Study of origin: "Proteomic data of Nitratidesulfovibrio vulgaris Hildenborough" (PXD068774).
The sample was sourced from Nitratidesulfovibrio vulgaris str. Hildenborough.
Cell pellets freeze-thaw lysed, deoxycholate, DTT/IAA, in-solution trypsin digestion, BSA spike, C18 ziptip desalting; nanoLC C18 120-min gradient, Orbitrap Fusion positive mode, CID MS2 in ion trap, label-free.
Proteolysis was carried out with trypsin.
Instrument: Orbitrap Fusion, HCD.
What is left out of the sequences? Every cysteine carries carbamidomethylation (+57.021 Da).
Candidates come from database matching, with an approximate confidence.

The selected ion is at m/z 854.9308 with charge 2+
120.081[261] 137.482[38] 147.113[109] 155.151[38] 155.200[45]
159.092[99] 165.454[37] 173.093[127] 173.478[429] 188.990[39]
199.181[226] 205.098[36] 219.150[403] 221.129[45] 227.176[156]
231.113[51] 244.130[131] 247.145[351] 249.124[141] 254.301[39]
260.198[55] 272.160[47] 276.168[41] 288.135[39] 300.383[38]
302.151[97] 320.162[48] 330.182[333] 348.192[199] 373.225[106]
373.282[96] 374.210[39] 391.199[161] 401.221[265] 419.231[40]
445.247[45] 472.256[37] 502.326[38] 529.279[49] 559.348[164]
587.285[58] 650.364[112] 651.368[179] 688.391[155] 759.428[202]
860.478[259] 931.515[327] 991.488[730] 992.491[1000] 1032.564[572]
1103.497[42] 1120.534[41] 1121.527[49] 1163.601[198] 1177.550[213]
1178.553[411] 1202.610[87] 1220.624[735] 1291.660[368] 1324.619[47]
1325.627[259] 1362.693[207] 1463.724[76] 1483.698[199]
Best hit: ILGTFGEPEDFGVATR
Posterior probability: 0.90
PTMs: none
Molecular formula: C77H117N19O25
Theoretical neutral mass: 1707.8468 Da
Error: +0.1 ppm
Explained intensity: 20%
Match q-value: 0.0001
Protein: Amino acid ABC transporter, periplasmic amino acid-binding protein (DVU_0386, Q72F29)
Location: 200-215
Species: Nitratidesulfovibrio vulgaris
Measured neutral mass: 1707.847 Da
Matched peaks:
ion	m/z
Imm-F	120.081
a2	199.181
b2	227.176
y2	276.168
y3-NH3	330.182
y6	650.364
y9	991.488
y10-NH3	1103.497
y10	1120.534
y11	1177.550
y12	1324.619
Apparently also in the isolation window: VFTAAGMTATAEGEILK, charge 2, m/z 855.44; its peaks: y1 147.113, b2 247.145, y2 260.198, b3 348.192, y3 373.282, b4 419.231, y4 502.326, y5 559.348, y6 688.391, y7 759.428, y8 860.478, y9 931.515, y10 1032.564, y11 1163.601, y12 1220.624, y13 1291.660, y14 1362.693